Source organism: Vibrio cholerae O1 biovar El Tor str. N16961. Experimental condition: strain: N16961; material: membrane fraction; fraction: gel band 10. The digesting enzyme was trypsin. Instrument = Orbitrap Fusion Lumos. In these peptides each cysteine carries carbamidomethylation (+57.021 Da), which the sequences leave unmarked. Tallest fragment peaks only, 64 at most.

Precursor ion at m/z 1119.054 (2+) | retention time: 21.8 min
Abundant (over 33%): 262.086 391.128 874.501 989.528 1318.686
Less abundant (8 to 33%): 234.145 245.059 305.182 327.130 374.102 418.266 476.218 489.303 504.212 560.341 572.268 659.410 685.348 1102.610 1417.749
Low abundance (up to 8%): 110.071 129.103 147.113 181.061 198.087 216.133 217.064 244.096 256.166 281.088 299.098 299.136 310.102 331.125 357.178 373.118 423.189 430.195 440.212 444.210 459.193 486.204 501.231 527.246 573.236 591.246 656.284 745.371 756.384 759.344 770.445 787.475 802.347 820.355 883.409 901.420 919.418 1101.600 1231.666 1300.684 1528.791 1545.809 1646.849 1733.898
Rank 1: M[+15.9949]NEISTQVSELN[+0.9840]SQVAALASK
Confidence: 99%
Molecular formula: C92H157N25O37S
Calculated mass: 2236.0893 Da
Explained intensity: 87%
Cleavages seen: 19 of 20
Organism: Vibrio cholerae
Observed mass: 2236.093 Da
Residues the ladder does not order: M1-N2
Ion assignments:
129.103	y1-H2O
147.113	y1
198.087	b2-CH4SO
216.133	y2-H2O
234.145	y2
245.059	b2-NH3
256.166	internal-AAL
262.086	b2
305.182	y3
327.130	b3-CH4SO
331.125	internal-N[+0.9840]SQ
357.178	internal-NEI
373.118	b3-H2O
374.102	b3-NH3
391.128	b3
418.266	y4
430.195	internal-N[+0.9840]SQV
440.212	b4-CH4SO
444.210	internal-NEIS
476.218	a4
486.204	b4-H2O
489.303	y5
504.212	b4
527.246	b5-CH4SO
560.341	y6
573.236	b5-H2O
591.246	b5
659.410	y7
770.445	y8-NH3
787.475	y8
802.347	b7-H2O
820.355	b7
874.501	y9
919.418	b8
989.528	y10
1102.610	y11
1231.666	y12
1300.684	y13-H2O
1318.686	y13
1417.749	y14
1528.791	y15-NH3
1545.809	y15
1646.849	y16
1733.898	y17